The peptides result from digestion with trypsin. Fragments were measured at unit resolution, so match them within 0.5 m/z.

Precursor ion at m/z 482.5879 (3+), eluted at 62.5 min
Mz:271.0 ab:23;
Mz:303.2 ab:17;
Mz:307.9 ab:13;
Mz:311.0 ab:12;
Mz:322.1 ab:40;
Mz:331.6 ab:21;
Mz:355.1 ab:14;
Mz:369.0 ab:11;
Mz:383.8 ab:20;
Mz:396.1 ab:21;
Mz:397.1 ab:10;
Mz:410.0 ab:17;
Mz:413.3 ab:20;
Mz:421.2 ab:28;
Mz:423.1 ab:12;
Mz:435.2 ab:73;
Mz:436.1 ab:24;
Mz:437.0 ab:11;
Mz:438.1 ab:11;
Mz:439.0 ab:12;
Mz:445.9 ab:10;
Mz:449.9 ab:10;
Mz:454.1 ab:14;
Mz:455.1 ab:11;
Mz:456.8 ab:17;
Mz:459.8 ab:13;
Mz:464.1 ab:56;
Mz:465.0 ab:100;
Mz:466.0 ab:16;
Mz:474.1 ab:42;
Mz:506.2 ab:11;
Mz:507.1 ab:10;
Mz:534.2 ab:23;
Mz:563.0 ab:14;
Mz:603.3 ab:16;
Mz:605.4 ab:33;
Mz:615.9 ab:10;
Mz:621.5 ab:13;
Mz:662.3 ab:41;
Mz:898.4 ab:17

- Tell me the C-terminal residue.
  Arginine (R).

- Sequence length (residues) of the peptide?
  A total of 13 residues.

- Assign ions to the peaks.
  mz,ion
322.1,y2+ +M[Oxidation]R
605.4,y5+ +GLL
303.2,y5++
662.3,y6+ +G
331.6,y6++
413.3,y7++ +Y
456.8,y8++ +S
534.2,b5+
421.2,b8++ +SYG
898.4,b9+ +G
449.9,b9++
563.0,b11++ +LL
603.3,b6-H2O+
383.8,b7-H2O++
435.2,y3+ or b4+
506.2,y9++ or b10++

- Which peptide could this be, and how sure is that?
  LSAYVSYGGLLM[Oxidation]R
Match confidence: confident, 99%
Runners-up: none

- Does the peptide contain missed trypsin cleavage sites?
  None were missed.

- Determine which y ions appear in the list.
  y2, y5, y6, y7 and y8.

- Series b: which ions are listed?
  b5, b8, b9 and b11.